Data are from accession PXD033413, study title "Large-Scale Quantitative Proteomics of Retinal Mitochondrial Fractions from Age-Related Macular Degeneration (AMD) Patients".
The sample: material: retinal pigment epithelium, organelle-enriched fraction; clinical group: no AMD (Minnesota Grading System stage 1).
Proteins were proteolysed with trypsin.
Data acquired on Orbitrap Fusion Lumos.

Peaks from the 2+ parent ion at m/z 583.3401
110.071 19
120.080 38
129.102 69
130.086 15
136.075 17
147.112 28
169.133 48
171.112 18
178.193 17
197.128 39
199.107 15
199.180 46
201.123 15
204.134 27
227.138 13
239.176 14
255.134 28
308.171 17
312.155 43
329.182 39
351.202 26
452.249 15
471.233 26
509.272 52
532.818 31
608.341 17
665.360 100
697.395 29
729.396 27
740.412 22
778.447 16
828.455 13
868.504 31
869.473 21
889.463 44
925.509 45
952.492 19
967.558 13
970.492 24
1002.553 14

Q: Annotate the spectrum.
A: 120.080 is F immonium; 129.102 is y1-H2O; 130.086 is y1-NH3; 147.112 is y1; 171.112 is a2; 199.107 is b2; 532.818 is y8 2+; 740.412 is y5; 868.504 is y6; 889.463 is b7-NH3; 1002.553 is b8-NH3

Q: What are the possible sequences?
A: {"TPVKFWFLK": "very high"}
Probable second peptide in the scan: IGHYILGDTLGVGTFGK (3+), giving 204.134 is y2; 308.171 is b3; 351.202 is y3; 452.249 is y4; 471.233 is b4; 509.272 is y5; 608.341 is y6; 665.360 is y7; 778.447 is y8; 970.492 is b9